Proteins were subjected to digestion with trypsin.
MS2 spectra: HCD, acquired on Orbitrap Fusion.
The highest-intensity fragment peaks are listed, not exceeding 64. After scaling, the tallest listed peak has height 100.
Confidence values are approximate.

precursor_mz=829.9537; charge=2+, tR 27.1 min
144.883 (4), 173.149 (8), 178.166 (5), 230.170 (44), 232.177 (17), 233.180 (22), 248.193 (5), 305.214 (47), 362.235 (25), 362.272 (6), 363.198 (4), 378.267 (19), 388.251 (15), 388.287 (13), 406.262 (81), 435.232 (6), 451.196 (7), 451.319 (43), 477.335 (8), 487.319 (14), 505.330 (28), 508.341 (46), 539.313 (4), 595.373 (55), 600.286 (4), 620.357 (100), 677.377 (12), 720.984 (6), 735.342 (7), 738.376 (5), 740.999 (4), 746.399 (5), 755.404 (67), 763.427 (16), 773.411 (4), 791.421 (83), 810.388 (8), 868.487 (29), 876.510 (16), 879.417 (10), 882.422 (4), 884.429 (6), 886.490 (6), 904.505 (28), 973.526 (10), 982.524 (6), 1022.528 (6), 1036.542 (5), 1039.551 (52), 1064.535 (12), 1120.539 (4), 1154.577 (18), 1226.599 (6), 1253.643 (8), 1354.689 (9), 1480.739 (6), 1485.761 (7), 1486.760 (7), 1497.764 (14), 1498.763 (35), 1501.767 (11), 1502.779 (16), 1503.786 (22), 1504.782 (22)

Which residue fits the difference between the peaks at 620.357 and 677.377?
Gap: 57.020 | Match: glycine (G) | Residue mass: 57.021

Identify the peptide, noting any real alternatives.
{"(+304.21)-TVDGNVNGM(+15.99)K(+304.21)": "very high, 98%"}

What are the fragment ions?
intact tag 305.21 | a1 378.27 | b1 406.26 | y1 451.32 | a2 477.34 | b2-H2O 487.32 | b2 505.33 | b3 620.36 | b4 677.38 | a5 763.43 | b5-H2O 773.41 | b5 791.42 | y5 868.49 | y6 982.52 | y7-NH3 1022.53 | y7 1039.55 | y8 1154.58 | y9 1253.64

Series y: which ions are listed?
y1, y5, y6, y7, y8 and y9.

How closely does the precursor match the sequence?
Computed m/z 829.9550, giving -1.6 ppm error.

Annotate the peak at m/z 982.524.
The annotation at m/z 982.524 is y6, which stands for the last 6 residues (NVNGMK), charge 1+.

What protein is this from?
Bridge-like lipid transfer protein family member 1 (Bltp1, F1LVK0), residues 1189 to 1198 (not unique: other genes encoding it, 1).